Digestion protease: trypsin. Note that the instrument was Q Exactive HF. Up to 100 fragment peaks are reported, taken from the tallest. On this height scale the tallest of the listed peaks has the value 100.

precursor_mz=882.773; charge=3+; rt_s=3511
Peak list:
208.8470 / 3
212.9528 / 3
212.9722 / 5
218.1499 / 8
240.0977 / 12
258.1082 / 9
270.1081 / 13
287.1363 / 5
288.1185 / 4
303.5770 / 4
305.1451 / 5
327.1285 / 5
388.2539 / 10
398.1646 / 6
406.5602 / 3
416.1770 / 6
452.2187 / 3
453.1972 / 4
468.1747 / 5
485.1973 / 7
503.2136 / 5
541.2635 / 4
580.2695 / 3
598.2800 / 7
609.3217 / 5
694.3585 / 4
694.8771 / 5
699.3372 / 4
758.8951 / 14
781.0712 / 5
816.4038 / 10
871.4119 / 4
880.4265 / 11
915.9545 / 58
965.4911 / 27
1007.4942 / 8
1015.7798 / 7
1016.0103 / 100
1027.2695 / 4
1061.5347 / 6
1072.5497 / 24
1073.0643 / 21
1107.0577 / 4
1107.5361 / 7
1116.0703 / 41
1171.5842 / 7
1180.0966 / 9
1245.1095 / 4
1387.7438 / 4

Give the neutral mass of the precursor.
2645.297 Da, from (m/z − 1.00728) × 3.

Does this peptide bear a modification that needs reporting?
Modifications to report: none.

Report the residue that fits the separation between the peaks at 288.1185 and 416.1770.
They sit 128.0585 apart, and that matches glutamine (Q) (residue mass 128.0586).

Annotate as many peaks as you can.
mz,ion
218.1499,y2
388.2539,y4
1061.5347,y10
609.3217,y11^2
1387.7438,y13
694.3585,y13^2
758.8951,y14^2
880.4265,y16^2
915.9545,y17^2
965.4911,y18^2
1016.0103,y19^2
1072.5497,y20^2
1116.0703,y21^2
1180.0966,y22^2
288.1185,b3
416.1770,b4
503.2136,b5
816.4038,b8
1007.4942,y19-NH3^2
1107.0577,y21-H2O^2
1107.5361,y21-NH3^2
1171.5842,y22-NH3^2
270.1081,b3-H2O
398.1646,b4-H2O
485.1973,b5-H2O
598.2800,b6-H2O
699.3372,b7-H2O
240.0977,int(EQ-H2O)
258.1082,int(EQ)

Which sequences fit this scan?
* GTEQSITVAQDEGIRPNTTMEGLAK - 99%

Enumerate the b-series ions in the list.
b3, b4, b5 and b8.